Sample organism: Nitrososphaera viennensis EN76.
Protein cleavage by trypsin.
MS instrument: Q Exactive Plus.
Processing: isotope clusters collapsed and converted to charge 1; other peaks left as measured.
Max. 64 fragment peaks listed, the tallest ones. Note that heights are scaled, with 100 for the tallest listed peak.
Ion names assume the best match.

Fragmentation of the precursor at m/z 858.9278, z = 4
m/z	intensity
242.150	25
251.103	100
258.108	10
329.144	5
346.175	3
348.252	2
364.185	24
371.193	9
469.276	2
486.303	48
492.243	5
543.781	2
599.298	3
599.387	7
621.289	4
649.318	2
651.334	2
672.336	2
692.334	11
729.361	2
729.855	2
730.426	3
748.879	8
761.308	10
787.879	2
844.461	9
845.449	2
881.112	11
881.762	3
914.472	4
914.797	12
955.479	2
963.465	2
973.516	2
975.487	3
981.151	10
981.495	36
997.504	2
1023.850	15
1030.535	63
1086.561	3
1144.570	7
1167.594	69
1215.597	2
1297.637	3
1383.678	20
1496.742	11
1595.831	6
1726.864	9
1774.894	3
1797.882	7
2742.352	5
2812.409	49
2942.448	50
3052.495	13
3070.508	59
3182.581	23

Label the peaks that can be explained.
internal IQ = 242.150, b2 = 251.103, internal QE = 258.108, internal QEA = 329.144, b3-H2O = 346.175, b3 = 364.185, internal IQE = 371.193, y4-NH3 = 469.276, y4 = 486.303, b4 = 492.243, y5 = 599.387, b5 = 621.289, b6 = 692.334, y6 = 730.426, y13²⁺ = 748.879, y7 = 844.461, y25³⁺ = 914.472, y17²⁺ = 963.465, y8 = 973.516, y27³⁺ = 981.151, y28³⁺ = 1023.850, y9 = 1030.535, y10 = 1167.594, y12 = 1383.678, y13 = 1496.742, y14 = 1595.831, y15 = 1726.864, y16 = 1797.882, y26 = 2812.409, y28-NH3 = 3052.495, y29 = 3182.581

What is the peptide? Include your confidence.
SYIQEATGVSRDSIQAMVISEHGENMLPLTR
P(correct): 0.99